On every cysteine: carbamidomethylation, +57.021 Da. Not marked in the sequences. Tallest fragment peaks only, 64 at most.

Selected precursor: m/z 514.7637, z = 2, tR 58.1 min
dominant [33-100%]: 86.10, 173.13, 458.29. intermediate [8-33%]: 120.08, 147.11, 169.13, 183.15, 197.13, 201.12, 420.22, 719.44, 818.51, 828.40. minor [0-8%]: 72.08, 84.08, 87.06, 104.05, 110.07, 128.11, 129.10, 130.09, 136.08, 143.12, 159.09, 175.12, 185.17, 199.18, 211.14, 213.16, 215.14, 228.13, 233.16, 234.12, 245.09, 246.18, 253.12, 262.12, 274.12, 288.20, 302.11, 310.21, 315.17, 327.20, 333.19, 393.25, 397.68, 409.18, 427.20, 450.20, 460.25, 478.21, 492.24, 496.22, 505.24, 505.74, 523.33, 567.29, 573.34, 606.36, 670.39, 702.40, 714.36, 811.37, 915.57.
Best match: SINFFSWK
Chance of being right: 99%
Other possibilities: n/a
PTMs: none
Molecular formula: C51H69N11O12
Explained intensity: 58%
Backbone bonds with an ion: 6 of 7
Measured neutral mass: 1027.513 Da
Residues the ladder does not order: S1-I2
Marked peaks: 84.08: imm. K-NH3; 86.10: imm. L/I; 87.06: imm. N; 120.08: imm. F; 129.10: y1-H2O; 130.09: y1-NH3; 147.11: y1; 159.09: imm. W; 173.13: a2; 201.12: b2; 228.13: int IN; 234.12: int NF-CO; 262.12: int NF; 274.12: int SW; 315.17: b3; 333.19: y2; 409.18: int NFF; 420.22: y3; 496.22: int NFFS; 567.29: y4; 714.36: y5; 811.37: y6-NH3; 828.40: y6

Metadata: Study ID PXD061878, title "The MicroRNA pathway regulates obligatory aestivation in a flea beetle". The sample was sourced from Psylliodes chrysocephalus. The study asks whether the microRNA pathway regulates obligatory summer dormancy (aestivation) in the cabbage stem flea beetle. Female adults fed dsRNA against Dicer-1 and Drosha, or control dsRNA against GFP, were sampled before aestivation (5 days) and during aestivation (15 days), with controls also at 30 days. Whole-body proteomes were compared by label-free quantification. Conditions of this sample: material: whole body, adult females (pool of 4). Protein digestion was performed with trypsin. The mass spectrometer used was Q Exactive, with HCD as the fragmentation method.